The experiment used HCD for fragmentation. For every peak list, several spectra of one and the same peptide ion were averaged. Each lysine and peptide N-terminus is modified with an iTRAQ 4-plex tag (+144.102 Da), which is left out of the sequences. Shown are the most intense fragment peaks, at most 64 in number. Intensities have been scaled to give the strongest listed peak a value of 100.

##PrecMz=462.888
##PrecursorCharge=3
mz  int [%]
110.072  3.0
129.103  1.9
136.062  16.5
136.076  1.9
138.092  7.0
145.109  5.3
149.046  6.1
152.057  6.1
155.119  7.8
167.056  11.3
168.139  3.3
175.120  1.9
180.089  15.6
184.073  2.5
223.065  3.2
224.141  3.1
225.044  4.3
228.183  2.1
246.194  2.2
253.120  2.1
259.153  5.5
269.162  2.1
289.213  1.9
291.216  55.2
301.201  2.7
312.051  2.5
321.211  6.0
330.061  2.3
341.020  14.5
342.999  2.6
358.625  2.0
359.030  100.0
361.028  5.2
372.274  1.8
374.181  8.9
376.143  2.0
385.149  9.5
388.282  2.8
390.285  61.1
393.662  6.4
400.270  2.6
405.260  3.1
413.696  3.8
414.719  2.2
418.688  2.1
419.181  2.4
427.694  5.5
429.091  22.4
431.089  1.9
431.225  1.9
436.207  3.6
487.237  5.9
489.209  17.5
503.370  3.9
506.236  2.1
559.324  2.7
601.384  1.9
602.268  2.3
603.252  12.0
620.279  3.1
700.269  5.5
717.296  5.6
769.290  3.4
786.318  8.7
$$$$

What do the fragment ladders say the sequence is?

The neutral mass of the precursor (m/z 462.888, 3+) is 1385.642 Da.

y series, read from the C-terminus, starting from water plus a proton (19.018):
y1 291.216: +272.198 = K(+144.10)
y2 390.285: +99.069 = V
y3 503.370: +113.085 = L/I
Remainder from the last y ion to MH+: 883.28 = a stretch of undetermined residues

b series from the N-terminal end, starting value H+ (1.007):
b1 259.153: +258.146 = N with the terminal +144.10
b2 374.181: +115.028 = D
b3 489.209: +115.028 = D
b4 603.252: +114.043 = N
b5 717.296: +114.044 = N

b 717.296 plus y 503.370 differs from the neutral mass plus two protons by 166.99 = S(+79.97)

The peptide matched here is NDDNNS[Phospho]IVK; its mass is calculated as 1385.643 Da. The ladders do not distinguish L from I.

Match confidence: almost certain, 99%
Assigned peaks: 145.109 tag ion | 259.153 b1 | 291.216 y1 | 372.274 y2-H2O | 374.181 b2 | 390.285 y2 | 489.209 b3 | 503.370 y3 | 603.252 b4 | 700.269 b5-NH3 | 717.296 b5 | 786.318 b6-H3PO4